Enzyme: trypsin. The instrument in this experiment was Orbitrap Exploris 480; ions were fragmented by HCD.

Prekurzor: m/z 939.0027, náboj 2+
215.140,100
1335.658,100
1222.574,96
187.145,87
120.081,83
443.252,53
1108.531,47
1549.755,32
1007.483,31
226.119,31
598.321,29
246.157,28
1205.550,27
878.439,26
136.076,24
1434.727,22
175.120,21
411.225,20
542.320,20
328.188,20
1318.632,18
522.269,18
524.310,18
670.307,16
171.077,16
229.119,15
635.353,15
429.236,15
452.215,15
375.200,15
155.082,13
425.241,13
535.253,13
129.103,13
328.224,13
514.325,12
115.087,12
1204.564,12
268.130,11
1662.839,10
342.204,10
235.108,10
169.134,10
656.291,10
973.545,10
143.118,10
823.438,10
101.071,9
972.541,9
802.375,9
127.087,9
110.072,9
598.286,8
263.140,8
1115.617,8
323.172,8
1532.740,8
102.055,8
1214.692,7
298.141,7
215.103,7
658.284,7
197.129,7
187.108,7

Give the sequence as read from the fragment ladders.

Given a precursor m/z of 939.0027 and a charge of 2+, the neutral mass equals 1875.991 Da.

Starting from water plus a proton (19.018), the y series reads from the C-terminus:
y1 175.120: +156.102 = R
y2 246.157: +71.037 = A
y3 375.200: +129.043 = E
y4 522.269: +147.069 = F
y5 635.353: +113.084 = L/I
y7 878.439: +243.086 = a gap (could be D + Q, or E + N, or G + W, in either order)
y8 1007.483: +129.044 = E
y9 1108.531: +101.048 = T
y10 1222.574: +114.043 = N
y11 1335.658: +113.084 = L/I
y12 1434.727: +99.069 = V
y13 1549.755: +115.028 = D
y14 1662.839: +113.084 = L/I
From: last y ion; to: whole peptide (MH+); difference: 214.16 = a stretch that the mass alone does not identify

b series (read from the N-terminus; start 1.007, a proton):
b2 215.140: +214.133 = a gap (could be L/I + T, in either order)
b3 328.224: +113.084 = L/I
b4 443.252: +115.028 = D
b5 542.320: +99.068 = V

That gives (214.133 Da)LDVLNTE(243.086 Da)LFEAR; these steps do not settle the rest. Any L could be I.

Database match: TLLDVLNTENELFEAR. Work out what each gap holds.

214.133: TL, 214.132 by calculation
243.086: NE, 243.086 by calculation
The peptide's calculated mass is 1875.958 Da.

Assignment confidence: high, 90%
Ion assignments: 102.06 -> immonium E, 120.08 -> immonium F, 175.12 -> y1, 187.11 -> int(DV-CO), 187.15 -> a2, 197.13 -> b2-H2O, 215.10 -> int(DV), 215.14 -> b2, 229.12 -> int(LD), 246.16 -> y2, 328.19 -> int(LDV), 328.22 -> b3, 342.20 -> int(LLD), 375.20 -> y3, 425.24 -> b4-H2O, 443.25 -> b4, 514.33 -> a5, 522.27 -> y4, 524.31 -> b5-H2O, 542.32 -> b5, 635.35 -> y5, 878.44 -> y7, 1007.48 -> y8, 1108.53 -> y9, 1204.56 -> y10-H2O, 1205.55 -> y10-NH3, 1222.57 -> y10, 1318.63 -> y11-NH3, 1335.66 -> y11, 1434.73 -> y12, 1532.74 -> y13-NH3, 1549.76 -> y13, 1662.84 -> y14